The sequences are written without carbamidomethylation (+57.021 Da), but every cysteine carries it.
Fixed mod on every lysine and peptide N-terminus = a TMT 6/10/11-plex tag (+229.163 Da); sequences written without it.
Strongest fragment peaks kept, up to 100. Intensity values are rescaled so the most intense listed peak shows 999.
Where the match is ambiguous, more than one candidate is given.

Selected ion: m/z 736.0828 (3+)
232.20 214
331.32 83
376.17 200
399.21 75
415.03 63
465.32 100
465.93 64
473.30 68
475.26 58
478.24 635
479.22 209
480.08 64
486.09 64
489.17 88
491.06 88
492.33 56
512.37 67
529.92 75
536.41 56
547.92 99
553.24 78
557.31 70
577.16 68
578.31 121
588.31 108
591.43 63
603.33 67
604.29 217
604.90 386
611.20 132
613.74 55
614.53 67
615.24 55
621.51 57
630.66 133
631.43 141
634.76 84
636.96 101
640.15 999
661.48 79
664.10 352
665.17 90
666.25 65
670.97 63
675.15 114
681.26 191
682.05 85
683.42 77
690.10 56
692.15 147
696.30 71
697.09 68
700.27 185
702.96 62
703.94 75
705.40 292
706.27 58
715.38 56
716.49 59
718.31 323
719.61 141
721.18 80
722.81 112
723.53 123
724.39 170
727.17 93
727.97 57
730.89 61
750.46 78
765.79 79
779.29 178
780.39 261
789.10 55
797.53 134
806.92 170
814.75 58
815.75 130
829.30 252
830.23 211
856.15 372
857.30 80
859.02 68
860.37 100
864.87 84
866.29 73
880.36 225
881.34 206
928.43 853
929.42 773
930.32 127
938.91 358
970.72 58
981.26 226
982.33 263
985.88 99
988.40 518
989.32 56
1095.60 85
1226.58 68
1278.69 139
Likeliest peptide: PLLFEVPSITTDSVFVGR, probability 99%
Formula: C100[13C]4H165N22[15N]O29
Precursor mass error: +0.8 ppm
Share of listed intensity explained: 45%
Cleavages seen: 13 of 17
From protein: Protein TANC1 (TANC1, Q9C0D5)
Protein positions: 371-388
Taxon: Homo sapiens
Order not shown by the fragments: P1-L3, D12-S13, G17-R18
Identified fragments: y12^2+ = 640.15, b6 = 928.43, y4 = 478.24, b16^2+ = 988.40, b14-18^2+ = 856.15, b15^2+ = 938.91, y6 or b10^2+ = 664.10, b11-18^2+ = 705.40, b5 = 829.30, y9 = 981.26, y8 = 880.36, b9-18^2+ = 604.29, y2 = 232.20, y4 isotope = 479.22, b4 = 700.27, y7 = 779.29, y12 = 1278.69, b13^2+ = 815.75, y10^2+ = 547.92, y9^2+ = 491.06, b14^2+ = 864.87, y3 = 331.32, b3 = 553.24, y5 = 577.16, y11^2+ = 591.43

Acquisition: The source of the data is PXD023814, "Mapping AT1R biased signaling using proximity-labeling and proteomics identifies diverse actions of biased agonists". The sample was sourced from Homo sapiens. Recorded for this sample: material: cells (streptavidin-enriched proximity-labeled proteins); genotype: doxycycline-inducible AT1R-APEX overexpression; extract: biotin-streptavidin enrichment; method: TMT multiplexed labeling, Orbitrap. The protein sample was treated with trypsin for digestion. How were the ions fragmented? By CID. Fragments were measured at unit resolution, so match them within 0.5 m/z.